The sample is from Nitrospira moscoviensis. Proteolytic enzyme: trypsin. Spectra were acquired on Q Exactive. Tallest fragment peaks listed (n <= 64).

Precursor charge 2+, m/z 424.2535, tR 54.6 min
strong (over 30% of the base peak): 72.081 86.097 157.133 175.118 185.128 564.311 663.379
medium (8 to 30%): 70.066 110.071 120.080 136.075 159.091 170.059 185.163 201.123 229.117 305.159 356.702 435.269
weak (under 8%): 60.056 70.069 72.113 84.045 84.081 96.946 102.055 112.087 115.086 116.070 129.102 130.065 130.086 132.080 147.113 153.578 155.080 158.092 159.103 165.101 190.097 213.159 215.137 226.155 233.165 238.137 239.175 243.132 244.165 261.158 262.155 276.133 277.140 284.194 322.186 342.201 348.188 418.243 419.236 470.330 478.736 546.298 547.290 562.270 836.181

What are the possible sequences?
* ALVEIFR	high

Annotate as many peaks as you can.
Imm-V 72.081 | Imm-E-H2O 84.045 | Imm-L/I 86.097 | Imm-E 102.055 | Imm-R-NH3 112.087 | Imm-F 120.080 | a2+ 157.133 | y1-NH3+ 158.092 | y1+ 175.118 | b2+ 185.128 | int LV-CO 185.163 | int VE-CO 201.123 | int LV 213.159 | int EI-CO 215.137 | int VE 229.117 | int IF-CO 233.165 | int EI 243.132 | int IF 261.158 | b3+ 284.194 | y2-NH3+ 305.159 | y2+ 322.186 | int LVE 342.201 | y3-NH3+ 418.243 | y3+ 435.269 | y4-H2O+ 546.298 | y4-NH3+ 547.290 | y4+ 564.311 | y5+ 663.379

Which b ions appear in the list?
b2 and b3.

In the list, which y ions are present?
y1, y2, y3, y4 and y5.